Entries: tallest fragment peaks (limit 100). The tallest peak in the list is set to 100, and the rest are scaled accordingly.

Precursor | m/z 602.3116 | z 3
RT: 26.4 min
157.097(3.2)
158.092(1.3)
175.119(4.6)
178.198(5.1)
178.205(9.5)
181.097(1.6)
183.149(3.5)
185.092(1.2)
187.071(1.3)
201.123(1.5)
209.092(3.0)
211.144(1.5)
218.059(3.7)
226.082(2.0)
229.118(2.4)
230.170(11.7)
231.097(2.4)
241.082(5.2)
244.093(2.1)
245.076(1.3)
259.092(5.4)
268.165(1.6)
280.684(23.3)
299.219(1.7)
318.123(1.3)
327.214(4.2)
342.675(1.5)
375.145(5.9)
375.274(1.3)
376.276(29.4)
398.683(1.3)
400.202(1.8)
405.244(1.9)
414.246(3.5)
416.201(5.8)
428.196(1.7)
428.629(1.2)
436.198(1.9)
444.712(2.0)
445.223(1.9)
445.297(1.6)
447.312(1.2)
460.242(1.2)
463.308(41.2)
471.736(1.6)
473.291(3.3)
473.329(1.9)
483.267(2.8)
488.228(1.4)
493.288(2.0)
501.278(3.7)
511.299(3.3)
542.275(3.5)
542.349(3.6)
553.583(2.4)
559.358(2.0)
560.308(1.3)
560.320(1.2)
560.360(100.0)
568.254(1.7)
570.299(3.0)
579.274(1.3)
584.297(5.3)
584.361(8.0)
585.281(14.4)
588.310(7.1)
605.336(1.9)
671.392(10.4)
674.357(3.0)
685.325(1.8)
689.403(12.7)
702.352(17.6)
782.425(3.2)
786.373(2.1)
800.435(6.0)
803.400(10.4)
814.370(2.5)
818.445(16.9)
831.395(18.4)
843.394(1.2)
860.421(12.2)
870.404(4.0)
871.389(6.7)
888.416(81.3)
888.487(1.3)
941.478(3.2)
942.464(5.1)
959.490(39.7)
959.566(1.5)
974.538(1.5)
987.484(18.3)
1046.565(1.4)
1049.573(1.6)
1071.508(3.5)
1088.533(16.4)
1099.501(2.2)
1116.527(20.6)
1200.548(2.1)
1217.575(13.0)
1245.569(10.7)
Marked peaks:
376.276  y1 +K[TMT6plex]
463.308  y2 +S
560.360  y3 +P
280.684  y3(2+)
689.403  y4 +E
818.445  y5 +E
974.538  y7 +GV
327.214  b3 +RGI
414.246  b4 +S
501.278  b5 +S
588.310  b6 +S
702.352  b7 +N
831.395  b8 +E
416.201  b8(2+)
888.416  b9 +G
444.712  b9(2+)
987.484  b10 +V
1116.527  b11 +E
1245.569  b12 +E
445.297  y2-H2O
542.349  y3-H2O
671.392  y4-H2O
800.435  y5-H2O
483.267  b5-H2O
570.299  b6-H2O
685.325  b7-NH3
342.675  b7-H2O(2+)
814.370  b8-NH3
870.404  b9-H2O
871.389  b9-NH3
436.198  b9-NH3(2+)
1099.501  b11-NH3
299.219  a3
674.357  a7
803.400  a8
860.421  a9
959.490  a10
1088.533  a11
1217.575  a12
157.097  int GV
185.092  int PS
187.071  int EG
201.123  int IS
226.082  int NE-H2O
229.118  int VE
231.097  int EE-CO
241.082  int EE-H2O
244.093  int NE
259.092  int EE
230.170  intact tag
Plausible peptides:
  RGISSSNEGVEEPSK[TMT6plex] (near certain)
PTMs: a TMT 6/10/11-plex tag on K15
Molecular formula: C71[13C]4H126N21[15N]O29
Theoretical neutral mass: 1803.9166 Da
Precursor error: -2.0 ppm
Explained intensity: 81%
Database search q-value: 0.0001
Source protein: CDKN2A-interacting protein (Cdkn2aip, Q8BI72)
Residues: 121-135
Neutral mass: 1803.913 Da
Residues the ladder does not order: R1-I3

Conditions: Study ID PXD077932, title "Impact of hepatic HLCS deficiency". The sample was obtained from Mus musculus. Sample details: run type: fraction series; material: liver; genotype: Hlcs floxed; time: 24 h fasted; tmt mix: eGFP-injected control and iCre-injected Hlcs liver knockout; fraction: 18. Protease for the digest: trypsin. Acquisition details: instrument Orbitrap Fusion Lumos, fragmentation HCD.